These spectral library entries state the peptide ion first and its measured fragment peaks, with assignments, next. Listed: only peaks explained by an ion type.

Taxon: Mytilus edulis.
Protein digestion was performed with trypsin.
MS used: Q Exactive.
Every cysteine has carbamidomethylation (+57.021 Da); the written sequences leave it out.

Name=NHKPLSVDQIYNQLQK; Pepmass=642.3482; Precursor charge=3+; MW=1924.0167
No. MZ rel_int assignment
1 136.075 246 imm(Y)
2 147.113 117 y1
3 159.113 121 int SV-CO
4 187.107 74 int SV
5 235.082 267 b2-NH3
6 242.149 84 int QI
7 243.108 133 int NQ
8 244.092 173 int DQ
9 252.109 446 b2
10 257.161 116 y2-H2O
11 258.145 189 y2-NH3
12 275.172 133 y2
13 278.113 96 int YN
14 356.192 75 int NQL
15 363.176 107 b3-NH3
16 379.718 65 b7-H2O^2
17 380.203 172 b3
18 388.255 179 y3
19 406.171 212 int YNQ
20 437.725 67 b8-NH3^2
21 446.238 170 b8^2
22 499.288 111 y4-NH3
23 501.758 68 b9-NH3^2
24 510.268 172 b9^2
25 512.268 78 int PLSVD
26 516.313 138 y4
27 519.255 156 int QIYN
28 590.338 84 b5
29 613.331 74 y5-NH3
30 630.364 350 y5
31 659.362 92 b6-H2O
32 677.369 86 b6
33 776.403 126 y6-NH3
34 793.419 999 y6
35 891.469 123 b8
36 906.505 280 y7
37 1002.505 75 b9-NH3
38 1017.537 172 y8-NH3
39 1019.531 184 b9
40 1034.562 75 y8
41 1149.592 158 y9
END
ID confidence: very high, 99%

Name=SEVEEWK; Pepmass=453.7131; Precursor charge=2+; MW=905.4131
No. MZ rel_int assignment
1 72.081 300 imm(V)
2 84.045 97 imm(E-H2O)
3 84.081 165 imm(K-NH3)
4 102.055 139 imm(E)
5 129.102 205 y1-H2O
6 130.086 100 y1-NH3
7 147.112 206 y1
8 159.091 235 imm(W)
9 189.087 999 a2
10 199.071 40 b2-H2O
11 201.123 92 int EV-CO
12 211.106 18 int EV-H2O
13 217.081 513 b2
14 229.118 169 int EV
15 259.091 54 int EE
16 315.181 46 y2-H2O
17 316.163 64 y2-NH3
18 333.191 477 y2
19 358.160 179 int EVE
20 444.223 196 y3-H2O
21 462.235 105 y3
22 573.266 144 y4-H2O
23 591.277 228 y4
24 690.344 361 y5
25 819.381 48 y6
END
ID confidence: very high, 99%

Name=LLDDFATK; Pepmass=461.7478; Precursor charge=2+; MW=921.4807
No. MZ rel_int assignment
1 74.061 14 imm(T)
2 84.081 284 imm(K-NH3)
3 86.097 999 imm(L/I)
4 88.040 15 imm(D)
5 120.081 192 imm(F)
6 129.102 256 y1-H2O
7 130.086 36 y1-NH3
8 147.113 67 y1
9 199.180 283 a2
10 219.113 16 int FA
11 227.175 40 b2
12 230.150 29 y2-H2O
13 231.062 17 int DD
14 248.160 98 y2
15 263.102 18 int DF
16 319.197 55 y3
17 344.146 19 int LDD
18 378.129 61 int DDF
19 449.165 35 int DDFA
20 466.263 59 y4
21 581.294 47 y5
22 678.312 16 y6-H2O
23 696.319 213 y6
24 809.403 88 y7
END
ID confidence: very high, 99%

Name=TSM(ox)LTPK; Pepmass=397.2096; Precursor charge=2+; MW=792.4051
No. MZ rel_int assignment
1 60.045 131 imm(S)
2 70.066 300 imm(P)
3 74.061 999 a1
4 84.081 763 imm(K-NH3)
5 86.097 624 imm(L/I)
6 104.053 363 imm(M)
7 129.102 712 y1-H2O
8 130.086 246 y1-NH3
9 147.113 437 y1
10 161.092 363 a2
11 171.076 134 b2-H2O
12 189.087 162 b2
13 226.154 121 y2-H2O
14 244.165 914 y2
15 345.210 190 y3
16 458.297 125 y4
17 541.336 184 y5-CH4SO
18 605.334 174 y5
19 692.361 156 y6
END
ID confidence: very high, 99%